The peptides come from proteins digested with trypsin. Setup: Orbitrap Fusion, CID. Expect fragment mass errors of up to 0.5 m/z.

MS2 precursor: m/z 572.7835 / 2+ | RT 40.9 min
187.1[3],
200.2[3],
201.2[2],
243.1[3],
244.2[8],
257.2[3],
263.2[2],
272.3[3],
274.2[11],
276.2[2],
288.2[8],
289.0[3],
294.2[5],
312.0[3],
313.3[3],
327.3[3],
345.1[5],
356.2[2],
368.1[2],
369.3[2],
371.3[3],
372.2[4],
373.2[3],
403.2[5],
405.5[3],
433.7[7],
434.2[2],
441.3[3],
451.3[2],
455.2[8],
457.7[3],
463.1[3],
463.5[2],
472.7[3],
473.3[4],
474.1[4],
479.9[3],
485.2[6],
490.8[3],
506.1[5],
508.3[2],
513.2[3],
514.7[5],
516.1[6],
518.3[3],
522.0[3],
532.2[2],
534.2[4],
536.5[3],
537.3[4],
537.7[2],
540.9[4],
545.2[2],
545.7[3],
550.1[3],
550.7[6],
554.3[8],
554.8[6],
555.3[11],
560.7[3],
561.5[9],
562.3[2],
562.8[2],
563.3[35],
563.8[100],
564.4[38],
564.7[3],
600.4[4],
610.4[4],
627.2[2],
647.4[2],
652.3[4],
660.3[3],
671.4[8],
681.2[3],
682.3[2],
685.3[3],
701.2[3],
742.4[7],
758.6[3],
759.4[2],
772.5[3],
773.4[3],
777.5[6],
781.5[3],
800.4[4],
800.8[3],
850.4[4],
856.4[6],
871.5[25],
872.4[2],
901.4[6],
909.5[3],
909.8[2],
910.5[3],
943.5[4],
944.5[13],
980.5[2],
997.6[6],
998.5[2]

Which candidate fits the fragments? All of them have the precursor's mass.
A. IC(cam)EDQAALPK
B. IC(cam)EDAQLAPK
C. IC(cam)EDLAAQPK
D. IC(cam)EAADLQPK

Choice D, IC(cam)EAADLQPK. Matched b and y ions per candidate: 11 for A, 11 for B, 15 for C and 17 for D.

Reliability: 0.99
Fragment matches: 244.2 -> y2, 274.2 -> b2, 403.2 -> b3, 545.2 -> b5, 563.8 -> precursor-18^2, 600.4 -> y5, 660.3 -> b6, 671.4 -> y6, 871.5 -> y8, 872.4 -> y8 13C, 901.4 -> b8, 980.5 -> b9-18